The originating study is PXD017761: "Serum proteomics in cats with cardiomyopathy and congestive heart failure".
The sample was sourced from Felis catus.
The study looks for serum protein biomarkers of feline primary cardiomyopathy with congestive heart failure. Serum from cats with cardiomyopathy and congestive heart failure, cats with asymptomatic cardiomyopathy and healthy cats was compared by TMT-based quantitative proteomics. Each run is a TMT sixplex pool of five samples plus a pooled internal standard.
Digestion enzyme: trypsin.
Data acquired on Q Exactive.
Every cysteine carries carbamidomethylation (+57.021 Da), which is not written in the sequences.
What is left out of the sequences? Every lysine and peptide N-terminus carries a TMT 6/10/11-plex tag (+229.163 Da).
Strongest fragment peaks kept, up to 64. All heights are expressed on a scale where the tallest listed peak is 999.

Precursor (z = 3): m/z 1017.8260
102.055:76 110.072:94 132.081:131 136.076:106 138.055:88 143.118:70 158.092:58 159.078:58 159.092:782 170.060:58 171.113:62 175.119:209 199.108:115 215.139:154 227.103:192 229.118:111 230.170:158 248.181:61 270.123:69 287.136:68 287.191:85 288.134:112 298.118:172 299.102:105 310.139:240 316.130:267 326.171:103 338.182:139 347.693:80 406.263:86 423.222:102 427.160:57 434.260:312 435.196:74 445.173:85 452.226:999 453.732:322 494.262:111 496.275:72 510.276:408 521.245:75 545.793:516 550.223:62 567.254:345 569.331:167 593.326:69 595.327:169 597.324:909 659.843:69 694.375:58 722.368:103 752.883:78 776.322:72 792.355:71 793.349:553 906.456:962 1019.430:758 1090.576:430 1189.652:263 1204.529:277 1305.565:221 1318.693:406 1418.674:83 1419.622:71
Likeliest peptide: GFYPPDIAVEWEITGQPEPEN[+0.9840]NYR
Probability: 99%
Modifications: deamidation on N21; Formula: C137[13C]4H200N31[15N]O44; Calculated monoisotopic mass: 3050.4501 Da; Precursor mass error: +2.0 ppm; Protein: IgG constant region (A0A291NHG6); Residues: 282-305; Measured neutral mass: 3050.456 Da; Order not fixed by the main ion series: P5-D6, I7-A8, W11-E12, G15-Q16, P17-E18, P19-E20
What each peak is: 175.119 is y1 | 338.182 is y2 | 452.226 is y3 | 567.254 is y4 | 793.349 is y6 | 1019.430 is y8 | 1204.529 is y10 | 1305.565 is y11 | 1418.674 is y12 | 287.191 is b1 | 434.260 is b2 | 597.324 is b3 | 694.375 is b4 | 906.456 is b6 | 1090.576 is b8 | 1189.652 is b9 | 1318.693 is b10 | 158.092 is y1-NH3 | 435.196 is y3-NH3 | 550.223 is y4-NH3 | 776.322 is y6-NH3 | 406.263 is a2 | 569.331 is a3 | 143.118 is int(AV-CO) | 159.078 is int(TG) | 171.113 is int(AV) | 199.108 is int(PE-CO) | 215.139 is int(IT) | 227.103 is int(PE) | 229.118 is int(DI) | 287.136 is int(TGQ) | 288.134 is int(EW-CO) | 298.118 is int(EW-H2O) | 310.139 is int(PPD) | 316.130 is int(EW) | 326.171 is int(PDI) | 423.222 is int(PPDI) | 427.160 is int(EWE-H2O) | 445.173 is int(EWE) | 494.262 is int(PPDIA) | 496.275 is int(PDIAV) | 593.326 is int(PPDIAV) | 102.055 is immonium E | 136.076 is immonium Y | 159.092 is immonium W | 230.170 is tag ion